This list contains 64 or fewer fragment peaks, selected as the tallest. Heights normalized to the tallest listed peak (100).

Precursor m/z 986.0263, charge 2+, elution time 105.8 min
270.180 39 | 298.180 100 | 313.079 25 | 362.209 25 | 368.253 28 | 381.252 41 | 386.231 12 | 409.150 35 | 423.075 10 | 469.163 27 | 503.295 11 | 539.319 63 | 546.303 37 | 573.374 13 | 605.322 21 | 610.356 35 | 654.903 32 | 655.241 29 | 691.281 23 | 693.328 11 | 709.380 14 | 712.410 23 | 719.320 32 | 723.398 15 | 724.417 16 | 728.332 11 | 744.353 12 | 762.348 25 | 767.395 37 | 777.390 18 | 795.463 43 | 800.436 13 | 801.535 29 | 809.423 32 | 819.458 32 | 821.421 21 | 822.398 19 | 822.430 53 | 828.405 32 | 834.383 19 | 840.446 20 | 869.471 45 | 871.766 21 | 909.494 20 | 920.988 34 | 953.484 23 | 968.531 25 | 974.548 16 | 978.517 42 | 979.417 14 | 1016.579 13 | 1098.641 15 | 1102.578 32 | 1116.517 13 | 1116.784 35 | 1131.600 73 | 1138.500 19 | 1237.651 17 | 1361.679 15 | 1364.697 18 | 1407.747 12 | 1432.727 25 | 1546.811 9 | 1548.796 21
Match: (ac)-AIAQLATEYVFSDFLLK 0.90
Modified residues: acetylation on the N-terminus; Formula: C94H143N19O27; Precursor mass error: -1.0 ppm; Matched intensity: 33%; Bond coverage: 6 of 16; Protein's organism: Homo sapiens; Observed mass: 1970.038 Da
Interpreted peaks: b3 298.180, y9 1131.600, b5 539.319, b8-H2O 822.430, y7 869.471, a3 270.180, b6 610.356, y16-NH3++ 920.988, b10 1102.578, y8 968.531, y12 1432.727, b8 840.446, y11 1361.679

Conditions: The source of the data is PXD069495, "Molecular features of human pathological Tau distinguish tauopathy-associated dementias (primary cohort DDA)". The sample comes from Homo sapiens. Peptides were generated by digestion with trypsin. Instrument: timsTOF Pro.